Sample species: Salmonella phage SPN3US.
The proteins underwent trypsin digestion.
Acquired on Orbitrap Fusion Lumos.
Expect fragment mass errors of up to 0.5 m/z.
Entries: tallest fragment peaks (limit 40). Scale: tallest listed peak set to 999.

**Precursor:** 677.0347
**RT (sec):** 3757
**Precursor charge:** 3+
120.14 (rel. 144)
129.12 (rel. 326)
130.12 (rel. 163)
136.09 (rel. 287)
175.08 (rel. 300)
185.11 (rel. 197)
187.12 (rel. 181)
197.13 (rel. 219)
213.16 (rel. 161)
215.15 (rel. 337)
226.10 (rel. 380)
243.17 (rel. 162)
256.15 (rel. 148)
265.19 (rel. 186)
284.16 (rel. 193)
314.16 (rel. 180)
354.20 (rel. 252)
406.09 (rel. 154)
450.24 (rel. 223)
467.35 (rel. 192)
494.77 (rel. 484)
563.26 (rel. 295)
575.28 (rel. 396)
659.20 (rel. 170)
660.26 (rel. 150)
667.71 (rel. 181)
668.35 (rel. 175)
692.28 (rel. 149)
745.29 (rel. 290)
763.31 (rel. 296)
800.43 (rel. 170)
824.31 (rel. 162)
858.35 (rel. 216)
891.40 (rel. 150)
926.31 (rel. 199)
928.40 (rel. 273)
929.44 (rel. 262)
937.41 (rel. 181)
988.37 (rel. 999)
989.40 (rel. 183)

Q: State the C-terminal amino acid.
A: R = arginine.

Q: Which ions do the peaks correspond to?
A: 175.08 y1 +R; 563.26 y5; 692.28 y6 +E; 763.31 y7 +A; 891.40 y8 +Q; 988.37 y9 +P; 494.77 y9++; 575.28 b5; 800.43 b7 +PQ; 256.15 y2-H2O; 745.29 y7-H2O; 928.40 b8 or b17++; 136.09 imm Y; 989.40 y9 13C

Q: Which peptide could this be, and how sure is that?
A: KVAYLPQQLPQAEGMTVR (99%)

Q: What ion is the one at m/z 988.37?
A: It is y9 at m/z 988.37: the last 9 residues (PQAEGMTVR), charge 1+.